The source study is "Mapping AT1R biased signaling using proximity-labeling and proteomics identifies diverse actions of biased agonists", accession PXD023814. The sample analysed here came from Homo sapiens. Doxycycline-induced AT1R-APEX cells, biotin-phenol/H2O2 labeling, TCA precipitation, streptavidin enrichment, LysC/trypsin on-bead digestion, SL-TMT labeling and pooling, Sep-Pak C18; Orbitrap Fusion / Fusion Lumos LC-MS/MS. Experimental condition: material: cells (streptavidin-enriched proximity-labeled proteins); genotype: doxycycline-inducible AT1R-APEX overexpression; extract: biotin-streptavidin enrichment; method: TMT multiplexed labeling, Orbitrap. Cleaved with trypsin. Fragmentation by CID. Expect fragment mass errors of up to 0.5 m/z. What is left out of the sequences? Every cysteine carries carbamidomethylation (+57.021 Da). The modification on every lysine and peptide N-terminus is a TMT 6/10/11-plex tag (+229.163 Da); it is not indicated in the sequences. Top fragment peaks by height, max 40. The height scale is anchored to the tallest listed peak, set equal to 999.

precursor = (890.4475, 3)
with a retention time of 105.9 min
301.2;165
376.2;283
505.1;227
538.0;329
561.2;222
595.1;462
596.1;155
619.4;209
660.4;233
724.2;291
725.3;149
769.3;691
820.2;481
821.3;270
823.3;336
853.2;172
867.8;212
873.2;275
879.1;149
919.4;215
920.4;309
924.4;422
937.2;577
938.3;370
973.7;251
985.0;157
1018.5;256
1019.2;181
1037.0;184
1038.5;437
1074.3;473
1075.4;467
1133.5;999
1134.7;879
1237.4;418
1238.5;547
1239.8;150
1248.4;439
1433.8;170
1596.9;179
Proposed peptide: AFIGSDVVDWLYHNVEGFTDR (prob. 0.99)
Mods: only the fixed ones; Formula: C120[13C]4H178N29[15N]O36; Error: +3.1 ppm; Matched intensity: 73%; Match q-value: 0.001; Protein match: Segment polarity protein dishevelled homolog DVL-3 (DVL3, Q92997); Protein's organism: Homo sapiens; Observed mass: 2668.321 Da; Specificity: one end was not made by the enzyme; Order not shown by the fragments: F2-I3, G4-D6, F18-D20
Ion assignments:
b(9) 1133.5
b(9) iso1 1134.7
y(12)^2 769.3
y(8) 937.2
b(6) 820.2
y(9) 1074.3
y(5) 595.1
b(20)^2 1248.4
b(16)^2 1038.5
b(14)^2 924.4
y(10) 1237.4
y(8) iso1 938.3
y(7) 823.3
y(4) 538.0
y(6) 724.2
b(6) iso1 821.3
b(8) 1018.5
b(15)^2 973.7
b(10)^2 660.4
b(3) 561.2
b(7) 919.4
y(10)^2 619.4
b(1) 301.2
y(5) iso1 596.1
y(6) iso1 725.3